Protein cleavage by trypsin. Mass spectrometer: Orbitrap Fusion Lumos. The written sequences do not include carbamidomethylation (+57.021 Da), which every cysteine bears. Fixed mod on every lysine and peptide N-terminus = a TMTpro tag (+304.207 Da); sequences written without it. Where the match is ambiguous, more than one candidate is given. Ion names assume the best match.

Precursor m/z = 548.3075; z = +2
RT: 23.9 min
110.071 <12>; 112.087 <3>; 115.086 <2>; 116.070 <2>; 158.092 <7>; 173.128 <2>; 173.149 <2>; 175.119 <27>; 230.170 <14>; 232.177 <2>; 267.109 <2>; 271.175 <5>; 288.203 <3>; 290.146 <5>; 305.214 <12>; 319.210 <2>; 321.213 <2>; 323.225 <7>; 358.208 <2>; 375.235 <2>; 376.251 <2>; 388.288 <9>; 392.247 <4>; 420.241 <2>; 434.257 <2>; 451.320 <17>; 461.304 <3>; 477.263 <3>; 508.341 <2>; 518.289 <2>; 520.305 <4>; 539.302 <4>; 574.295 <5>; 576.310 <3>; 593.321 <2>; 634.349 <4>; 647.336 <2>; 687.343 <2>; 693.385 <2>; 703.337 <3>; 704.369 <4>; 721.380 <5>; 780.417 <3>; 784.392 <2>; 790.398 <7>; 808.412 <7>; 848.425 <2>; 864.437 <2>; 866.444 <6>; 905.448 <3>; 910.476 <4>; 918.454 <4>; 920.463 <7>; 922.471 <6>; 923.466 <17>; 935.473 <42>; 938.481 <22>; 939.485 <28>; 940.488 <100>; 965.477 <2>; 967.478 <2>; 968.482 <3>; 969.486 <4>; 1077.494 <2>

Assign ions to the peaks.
{"imm. R-NH3": 112.087, "y(1)-NH3": 158.092, "y(1)": 175.119, "y(2)-NH3": 271.175, "y(2)": 288.203, "intact tag": 305.214, "y(3)-NH3": 358.208, "y(3)": 375.235, "b(1)": 392.247, "precursor-H2O++": 539.302, "b(3)": 593.321, "y(6)-NH3": 687.343, "a(4)": 693.385, "y(6)": 704.369, "b(4)": 721.380, "a(5)": 780.417, "b(5)-H2O": 790.398, "b(5)": 808.412}

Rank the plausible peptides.
- SNSQSLR | 99%

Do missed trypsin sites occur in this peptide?
Missed cleavages: none.